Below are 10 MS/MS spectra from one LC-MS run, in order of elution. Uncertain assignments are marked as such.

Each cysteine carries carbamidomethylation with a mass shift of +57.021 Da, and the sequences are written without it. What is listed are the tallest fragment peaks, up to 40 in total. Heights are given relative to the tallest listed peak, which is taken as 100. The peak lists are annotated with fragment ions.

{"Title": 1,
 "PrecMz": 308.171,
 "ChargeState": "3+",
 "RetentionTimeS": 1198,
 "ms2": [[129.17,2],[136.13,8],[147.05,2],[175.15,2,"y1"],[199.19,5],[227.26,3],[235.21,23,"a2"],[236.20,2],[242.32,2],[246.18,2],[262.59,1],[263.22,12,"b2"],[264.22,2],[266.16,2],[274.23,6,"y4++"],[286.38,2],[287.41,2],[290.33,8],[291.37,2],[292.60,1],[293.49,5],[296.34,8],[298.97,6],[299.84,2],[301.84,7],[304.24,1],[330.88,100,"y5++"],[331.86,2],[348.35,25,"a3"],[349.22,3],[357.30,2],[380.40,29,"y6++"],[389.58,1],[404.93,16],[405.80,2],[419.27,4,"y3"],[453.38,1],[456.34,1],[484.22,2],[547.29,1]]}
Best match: YVIKDER
Reliability: 98%
Modified residues: none
Matched intensity: 65%
Neutral mass: 921.491 Da

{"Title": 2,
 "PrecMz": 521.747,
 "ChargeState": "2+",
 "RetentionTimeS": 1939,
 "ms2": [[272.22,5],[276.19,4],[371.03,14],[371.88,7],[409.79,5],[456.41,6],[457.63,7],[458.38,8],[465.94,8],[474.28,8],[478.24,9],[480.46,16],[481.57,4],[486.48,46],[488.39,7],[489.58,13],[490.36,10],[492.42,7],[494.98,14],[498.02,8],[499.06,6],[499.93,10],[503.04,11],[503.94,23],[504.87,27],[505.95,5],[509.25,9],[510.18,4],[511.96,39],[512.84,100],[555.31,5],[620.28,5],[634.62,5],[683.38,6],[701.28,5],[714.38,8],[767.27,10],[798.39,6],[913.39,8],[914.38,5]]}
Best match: unidentified
Neutral mass: 1041.479 Da

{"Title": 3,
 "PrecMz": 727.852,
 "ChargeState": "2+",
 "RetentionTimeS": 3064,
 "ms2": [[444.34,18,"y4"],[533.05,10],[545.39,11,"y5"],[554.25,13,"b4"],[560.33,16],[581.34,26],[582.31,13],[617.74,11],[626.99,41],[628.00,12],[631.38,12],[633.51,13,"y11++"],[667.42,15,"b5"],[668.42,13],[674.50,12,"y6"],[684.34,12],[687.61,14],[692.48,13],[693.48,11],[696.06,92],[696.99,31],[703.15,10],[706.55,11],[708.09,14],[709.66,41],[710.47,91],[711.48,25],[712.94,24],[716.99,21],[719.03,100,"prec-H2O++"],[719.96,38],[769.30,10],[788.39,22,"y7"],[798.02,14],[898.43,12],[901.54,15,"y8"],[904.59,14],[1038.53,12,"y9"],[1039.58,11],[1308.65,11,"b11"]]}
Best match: [Acetyl]-M[Oxidation]NLHINETPAEK
Reliability: 99%
Modified residues: acetylation on the N-terminus and oxidation on M1
Matched intensity: 27%
Neutral mass: 1453.689 Da

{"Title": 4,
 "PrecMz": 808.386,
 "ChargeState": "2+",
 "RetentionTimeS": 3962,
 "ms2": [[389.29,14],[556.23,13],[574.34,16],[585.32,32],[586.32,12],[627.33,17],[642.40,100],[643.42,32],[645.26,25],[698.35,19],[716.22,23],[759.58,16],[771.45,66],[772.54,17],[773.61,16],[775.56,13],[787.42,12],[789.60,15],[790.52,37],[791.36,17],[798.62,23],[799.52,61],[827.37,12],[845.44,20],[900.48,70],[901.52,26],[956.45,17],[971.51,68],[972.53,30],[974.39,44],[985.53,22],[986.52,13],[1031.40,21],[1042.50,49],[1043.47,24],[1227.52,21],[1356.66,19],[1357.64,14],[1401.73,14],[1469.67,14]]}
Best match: unassigned
Neutral mass: 1614.757 Da

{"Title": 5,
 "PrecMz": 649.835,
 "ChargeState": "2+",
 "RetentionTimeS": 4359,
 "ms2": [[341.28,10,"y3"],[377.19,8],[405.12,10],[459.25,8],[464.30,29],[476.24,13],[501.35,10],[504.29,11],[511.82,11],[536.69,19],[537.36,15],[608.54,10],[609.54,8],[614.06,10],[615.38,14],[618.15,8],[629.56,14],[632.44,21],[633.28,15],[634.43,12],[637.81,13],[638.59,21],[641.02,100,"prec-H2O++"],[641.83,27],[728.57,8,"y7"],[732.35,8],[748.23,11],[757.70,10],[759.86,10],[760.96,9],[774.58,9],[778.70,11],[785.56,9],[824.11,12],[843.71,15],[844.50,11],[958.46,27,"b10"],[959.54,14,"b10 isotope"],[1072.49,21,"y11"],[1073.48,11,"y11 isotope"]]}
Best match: EPSAADSTKAPPK
Reliability: 30%
Lower-ranked matches: something unlisted, 70%
Neutral mass: 1297.655 Da

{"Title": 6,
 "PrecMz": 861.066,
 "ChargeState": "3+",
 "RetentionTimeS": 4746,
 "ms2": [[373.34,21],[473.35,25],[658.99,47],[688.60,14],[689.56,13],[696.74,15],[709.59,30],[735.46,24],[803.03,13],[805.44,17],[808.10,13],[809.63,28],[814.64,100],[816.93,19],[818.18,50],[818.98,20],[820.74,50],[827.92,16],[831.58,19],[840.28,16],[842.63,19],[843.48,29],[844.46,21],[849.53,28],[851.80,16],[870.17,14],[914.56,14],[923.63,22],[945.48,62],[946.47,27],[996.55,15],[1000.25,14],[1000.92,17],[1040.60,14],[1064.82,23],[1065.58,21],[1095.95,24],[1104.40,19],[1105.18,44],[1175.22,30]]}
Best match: unidentified
Neutral mass: 2580.176 Da

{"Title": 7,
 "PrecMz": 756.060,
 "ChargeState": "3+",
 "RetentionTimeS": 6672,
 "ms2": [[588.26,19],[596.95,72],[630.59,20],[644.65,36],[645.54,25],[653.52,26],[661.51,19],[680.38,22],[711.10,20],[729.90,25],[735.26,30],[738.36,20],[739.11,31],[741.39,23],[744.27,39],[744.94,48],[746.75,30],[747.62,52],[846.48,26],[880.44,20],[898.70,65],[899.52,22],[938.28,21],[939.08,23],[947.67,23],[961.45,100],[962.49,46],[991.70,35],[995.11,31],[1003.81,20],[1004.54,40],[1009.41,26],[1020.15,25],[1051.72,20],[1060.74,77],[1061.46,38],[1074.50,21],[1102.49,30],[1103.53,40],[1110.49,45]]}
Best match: none found
Neutral mass: 2265.158 Da

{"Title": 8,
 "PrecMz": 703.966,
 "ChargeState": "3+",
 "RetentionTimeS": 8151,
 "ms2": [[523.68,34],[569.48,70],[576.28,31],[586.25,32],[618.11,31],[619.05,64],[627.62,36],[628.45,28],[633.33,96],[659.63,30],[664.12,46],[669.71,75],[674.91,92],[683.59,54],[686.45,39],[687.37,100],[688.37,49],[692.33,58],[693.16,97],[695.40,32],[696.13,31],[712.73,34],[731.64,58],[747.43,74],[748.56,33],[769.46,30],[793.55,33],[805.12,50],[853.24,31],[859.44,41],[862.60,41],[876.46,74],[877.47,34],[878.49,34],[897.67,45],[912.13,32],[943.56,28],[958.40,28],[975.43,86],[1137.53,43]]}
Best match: unassigned
Neutral mass: 2108.876 Da

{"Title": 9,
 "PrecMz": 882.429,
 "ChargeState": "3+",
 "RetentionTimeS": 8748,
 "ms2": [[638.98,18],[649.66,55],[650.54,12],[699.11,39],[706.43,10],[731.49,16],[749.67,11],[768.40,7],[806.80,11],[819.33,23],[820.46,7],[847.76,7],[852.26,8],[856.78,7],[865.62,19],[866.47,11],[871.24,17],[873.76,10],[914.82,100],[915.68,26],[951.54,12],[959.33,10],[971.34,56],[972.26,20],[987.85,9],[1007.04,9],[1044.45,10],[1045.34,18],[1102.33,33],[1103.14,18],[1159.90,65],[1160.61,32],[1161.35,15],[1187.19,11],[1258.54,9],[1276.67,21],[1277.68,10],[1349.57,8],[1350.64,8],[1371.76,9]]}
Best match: no confident match
Neutral mass: 2644.265 Da

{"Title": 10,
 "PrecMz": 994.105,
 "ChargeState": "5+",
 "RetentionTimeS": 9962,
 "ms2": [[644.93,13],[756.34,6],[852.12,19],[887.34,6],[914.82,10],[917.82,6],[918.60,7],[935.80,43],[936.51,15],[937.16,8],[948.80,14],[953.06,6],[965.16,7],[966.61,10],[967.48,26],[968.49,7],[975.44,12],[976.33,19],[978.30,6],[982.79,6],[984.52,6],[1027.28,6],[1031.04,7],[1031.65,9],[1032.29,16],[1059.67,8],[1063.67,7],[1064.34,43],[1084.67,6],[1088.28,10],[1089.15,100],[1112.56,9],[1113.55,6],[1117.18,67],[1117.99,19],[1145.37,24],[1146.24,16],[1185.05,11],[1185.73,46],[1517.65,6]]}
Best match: no confident match
Neutral mass: 4965.489 Da

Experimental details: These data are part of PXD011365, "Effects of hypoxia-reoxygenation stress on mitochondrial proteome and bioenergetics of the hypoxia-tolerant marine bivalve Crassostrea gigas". The sample material stems from Magallana gigas. Recorded for this sample: material: gill mitochondria; extract: phosphoprotein-enriched mitochondrial proteins. The proteins had been digested by trypsin. Note that fragmentation was by CID. MS2 resolution: low (0.5 m/z tolerance).